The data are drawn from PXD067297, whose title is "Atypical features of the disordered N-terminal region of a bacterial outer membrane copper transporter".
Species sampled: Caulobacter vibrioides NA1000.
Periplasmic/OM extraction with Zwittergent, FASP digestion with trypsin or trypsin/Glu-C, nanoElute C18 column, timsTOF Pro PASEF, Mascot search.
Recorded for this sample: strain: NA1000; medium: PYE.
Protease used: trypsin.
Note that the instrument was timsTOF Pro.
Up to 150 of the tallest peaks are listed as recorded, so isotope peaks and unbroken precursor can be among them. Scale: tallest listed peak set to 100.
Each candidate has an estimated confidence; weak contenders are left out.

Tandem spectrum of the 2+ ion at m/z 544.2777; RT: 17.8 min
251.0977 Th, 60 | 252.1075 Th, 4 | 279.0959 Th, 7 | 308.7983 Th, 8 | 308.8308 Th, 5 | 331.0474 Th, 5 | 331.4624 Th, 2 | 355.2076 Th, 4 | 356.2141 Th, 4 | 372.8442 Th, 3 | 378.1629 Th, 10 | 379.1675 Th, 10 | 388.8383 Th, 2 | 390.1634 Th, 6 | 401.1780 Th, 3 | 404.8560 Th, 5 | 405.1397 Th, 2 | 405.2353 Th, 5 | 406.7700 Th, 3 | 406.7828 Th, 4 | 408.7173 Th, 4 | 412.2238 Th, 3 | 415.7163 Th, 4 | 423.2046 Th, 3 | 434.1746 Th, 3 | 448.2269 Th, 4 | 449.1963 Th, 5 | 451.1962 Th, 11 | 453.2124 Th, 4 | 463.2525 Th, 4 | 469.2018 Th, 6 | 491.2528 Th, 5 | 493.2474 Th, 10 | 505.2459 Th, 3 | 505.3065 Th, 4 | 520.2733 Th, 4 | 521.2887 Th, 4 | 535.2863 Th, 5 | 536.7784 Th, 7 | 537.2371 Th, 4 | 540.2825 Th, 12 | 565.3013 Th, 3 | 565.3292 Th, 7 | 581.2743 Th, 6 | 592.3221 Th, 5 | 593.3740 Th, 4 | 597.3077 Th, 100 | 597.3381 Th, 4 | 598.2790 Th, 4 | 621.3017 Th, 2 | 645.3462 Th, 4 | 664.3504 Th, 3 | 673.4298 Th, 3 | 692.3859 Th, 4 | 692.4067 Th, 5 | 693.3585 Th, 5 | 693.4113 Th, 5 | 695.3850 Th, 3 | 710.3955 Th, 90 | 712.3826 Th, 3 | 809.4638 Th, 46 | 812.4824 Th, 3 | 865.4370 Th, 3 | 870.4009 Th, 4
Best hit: DYVIGQGHAK (99%)
Formula: C48H74N14O15 | Calculated monoisotopic mass: 1086.5458 Da | Error: -4.6 ppm | Matched intensity: 62% | Backbone bonds with an ion: 7 of 9 | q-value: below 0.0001 | Organism: Caulobacter vibrioides | Observed mass: 1086.541 Da | Order not fixed by the main ion series: D1-Y2, A9-K10
Fragment annotation:
251.0977  a2
279.0959  b2
355.2076  y3
378.1629  b3
405.2353  y8++
412.2238  y4
463.2525  a4
491.2528  b4
540.2825  y5
597.3077  y6
693.3585  y7-NH3
710.3955  y7
809.4638  y8
870.4009  b8